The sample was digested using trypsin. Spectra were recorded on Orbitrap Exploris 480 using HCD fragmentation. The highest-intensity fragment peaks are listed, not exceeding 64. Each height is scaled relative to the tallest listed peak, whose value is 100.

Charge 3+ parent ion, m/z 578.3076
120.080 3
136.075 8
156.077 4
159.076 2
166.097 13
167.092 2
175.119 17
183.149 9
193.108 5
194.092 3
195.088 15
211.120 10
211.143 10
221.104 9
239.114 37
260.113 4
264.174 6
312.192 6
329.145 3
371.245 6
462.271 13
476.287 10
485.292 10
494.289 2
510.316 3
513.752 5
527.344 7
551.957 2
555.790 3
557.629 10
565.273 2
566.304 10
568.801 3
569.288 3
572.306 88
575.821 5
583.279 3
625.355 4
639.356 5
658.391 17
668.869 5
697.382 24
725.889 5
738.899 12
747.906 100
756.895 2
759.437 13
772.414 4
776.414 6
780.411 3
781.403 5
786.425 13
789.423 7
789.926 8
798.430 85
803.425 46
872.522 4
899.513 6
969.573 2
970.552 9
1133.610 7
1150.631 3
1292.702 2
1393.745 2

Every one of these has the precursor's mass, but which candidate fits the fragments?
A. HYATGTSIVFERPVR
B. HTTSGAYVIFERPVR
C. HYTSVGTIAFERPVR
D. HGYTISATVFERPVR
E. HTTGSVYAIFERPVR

E, namely HTTGSVYAIFERPVR.

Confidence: high
Peak identities: 120.08 immonium F | 136.08 immonium Y | 159.08 int(TG) | 175.12 y1 | 211.12 a2 | 221.10 b2-H2O | 239.11 b2 | 264.17 y4^2 | 494.29 y8^2 | 510.32 y4-NH3 | 527.34 y4 | 565.27 b6-H2O | 572.31 p-H2O^3 | 575.82 y9^2 | 583.28 b6 | 625.36 y10^2 | 639.36 y5-NH3 | 668.87 y11^2 | 697.38 y12^2 | 738.90 y13-H2O^2 | 747.91 y13^2 | 786.43 y6-NH3 | 789.42 y14-H2O^2 | 789.93 y14-H2O^2+i | 798.43 y14^2 | 899.51 y7-NH3 | 970.55 y8-NH3 | 1133.61 y9-NH3 | 1150.63 y9 | 1393.75 y12